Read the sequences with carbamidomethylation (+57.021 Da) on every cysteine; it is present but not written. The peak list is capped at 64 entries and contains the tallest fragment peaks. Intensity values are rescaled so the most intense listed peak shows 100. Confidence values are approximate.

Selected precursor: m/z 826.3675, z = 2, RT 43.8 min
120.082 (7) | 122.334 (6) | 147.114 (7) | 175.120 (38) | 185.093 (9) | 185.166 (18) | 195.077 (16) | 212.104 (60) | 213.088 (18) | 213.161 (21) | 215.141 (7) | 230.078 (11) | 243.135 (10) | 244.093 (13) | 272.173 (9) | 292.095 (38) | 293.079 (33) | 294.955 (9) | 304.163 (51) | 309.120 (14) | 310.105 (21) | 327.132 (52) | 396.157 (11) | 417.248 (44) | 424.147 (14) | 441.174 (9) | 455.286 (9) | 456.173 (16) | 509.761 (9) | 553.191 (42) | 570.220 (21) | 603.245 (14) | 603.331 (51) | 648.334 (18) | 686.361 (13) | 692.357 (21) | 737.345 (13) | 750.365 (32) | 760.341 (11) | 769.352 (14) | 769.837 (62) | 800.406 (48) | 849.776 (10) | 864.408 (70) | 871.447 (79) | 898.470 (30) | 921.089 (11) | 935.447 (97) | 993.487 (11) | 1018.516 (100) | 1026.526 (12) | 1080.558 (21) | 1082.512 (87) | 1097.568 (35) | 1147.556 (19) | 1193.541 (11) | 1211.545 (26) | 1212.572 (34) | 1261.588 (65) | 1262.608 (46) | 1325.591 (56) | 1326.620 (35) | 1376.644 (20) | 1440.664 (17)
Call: NPDNEFANM(+15.99)WIER
Estimated confidence: very strong, 99%
Elemental formula: C71H102N20O24S
Calculated mass: 1650.7097 Da
Matched intensity: 65%
Order not fixed by the main ion series: none
Ions assigned: 120.082 -> immonium F, 175.120 -> y1, 185.093 -> internal PD-28, 195.077 -> b2-17, 212.104 -> b2, 213.088 -> internal PD, 215.141 -> internal IE-28, 230.078 -> internal DN, 243.135 -> internal IE, 244.093 -> internal NE, 304.163 -> y2, 309.120 -> b3-18, 310.105 -> b3-17, 327.132 -> b3, 417.248 -> y3, 424.147 -> b4-17, 441.174 -> b4, 456.173 -> internal PDNE, 553.191 -> b5-17, 570.220 -> b5, 603.245 -> internal PDNEF, 603.331 -> y4, 686.361 -> y5-64, 737.345 -> y12-64^2, 750.365 -> y5, 760.341 -> y12-18^2, 769.352 -> y12^2, 800.406 -> y6-64, 864.408 -> y6, 871.447 -> y7-64, 935.447 -> y7, 1018.516 -> y8-64, 1082.512 -> y8, 1147.556 -> y9-64, 1193.541 -> y9-18, 1325.591 -> y10

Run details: The biological source of the sample is Homo sapiens. Digestion protease: trypsin. The data were collected using HCD fragmentation.